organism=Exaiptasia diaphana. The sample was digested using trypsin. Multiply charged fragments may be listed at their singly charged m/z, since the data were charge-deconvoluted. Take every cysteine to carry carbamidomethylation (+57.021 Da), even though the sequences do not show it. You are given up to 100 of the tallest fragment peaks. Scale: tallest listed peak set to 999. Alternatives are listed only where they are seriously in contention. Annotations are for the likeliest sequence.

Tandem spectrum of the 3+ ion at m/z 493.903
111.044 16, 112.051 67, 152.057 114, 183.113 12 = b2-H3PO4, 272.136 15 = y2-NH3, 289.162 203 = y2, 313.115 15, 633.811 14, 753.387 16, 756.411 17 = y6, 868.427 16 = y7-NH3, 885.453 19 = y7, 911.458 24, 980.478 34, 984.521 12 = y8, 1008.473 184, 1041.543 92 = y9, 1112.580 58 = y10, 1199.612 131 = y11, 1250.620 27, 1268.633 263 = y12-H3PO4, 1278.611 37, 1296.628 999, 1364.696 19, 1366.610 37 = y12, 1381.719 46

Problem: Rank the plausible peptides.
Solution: IS(ph)SAGVERPVDNR (0.85) or ISS(ph)AGVERPVDNR (0.10)

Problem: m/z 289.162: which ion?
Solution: The ion observed at m/z 289.162 is y2. It represents the last 2 residues (NR), charge 1+.